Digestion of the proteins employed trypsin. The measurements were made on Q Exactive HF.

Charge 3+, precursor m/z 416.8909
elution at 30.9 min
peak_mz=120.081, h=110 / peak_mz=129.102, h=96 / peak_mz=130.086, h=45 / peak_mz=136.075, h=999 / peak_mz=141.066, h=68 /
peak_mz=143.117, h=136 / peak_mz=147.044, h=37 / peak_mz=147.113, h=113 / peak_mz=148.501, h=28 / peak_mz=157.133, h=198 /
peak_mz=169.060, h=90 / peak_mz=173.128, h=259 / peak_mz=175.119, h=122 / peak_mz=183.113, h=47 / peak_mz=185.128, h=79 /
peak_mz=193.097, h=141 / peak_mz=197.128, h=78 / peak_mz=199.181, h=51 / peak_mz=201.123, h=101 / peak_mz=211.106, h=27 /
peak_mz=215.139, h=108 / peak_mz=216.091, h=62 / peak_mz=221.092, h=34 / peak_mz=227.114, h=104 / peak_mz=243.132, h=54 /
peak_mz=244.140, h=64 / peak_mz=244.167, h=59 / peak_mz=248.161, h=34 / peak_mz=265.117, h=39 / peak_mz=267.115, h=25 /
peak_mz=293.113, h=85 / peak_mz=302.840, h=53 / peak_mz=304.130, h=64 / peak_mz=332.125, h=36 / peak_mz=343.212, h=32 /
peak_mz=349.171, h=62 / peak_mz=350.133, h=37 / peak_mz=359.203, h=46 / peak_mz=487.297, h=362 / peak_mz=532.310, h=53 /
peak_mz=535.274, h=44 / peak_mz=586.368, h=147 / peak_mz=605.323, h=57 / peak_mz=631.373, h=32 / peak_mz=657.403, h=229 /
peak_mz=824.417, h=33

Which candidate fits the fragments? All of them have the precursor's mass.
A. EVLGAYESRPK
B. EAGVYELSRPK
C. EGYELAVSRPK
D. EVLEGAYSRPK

Best fit: C
Match counts for b and y ions: 3 for A, 3 for B, 6 for C and 3 for D.

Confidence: very strong, 99%
Fragment ions: 129.102 -> y1-H2O+, 130.086 -> y1-NH3+, 136.075 -> imm Y, 147.113 -> y1+, 157.133 -> LA-CO internal, 169.060 -> b2-H2O+, 185.128 -> LA internal, 193.097 -> GY-CO internal, 215.139 -> EL-CO internal, 221.092 -> GY internal, 243.132 -> EL internal, 244.140 -> SR internal, 244.167 -> y2+, 265.117 -> YE-CO internal, 293.113 -> YE internal, 332.125 -> b3-H2O+, 350.133 -> b3+, 487.297 -> y4+, 586.368 -> y5+, 657.403 -> y6+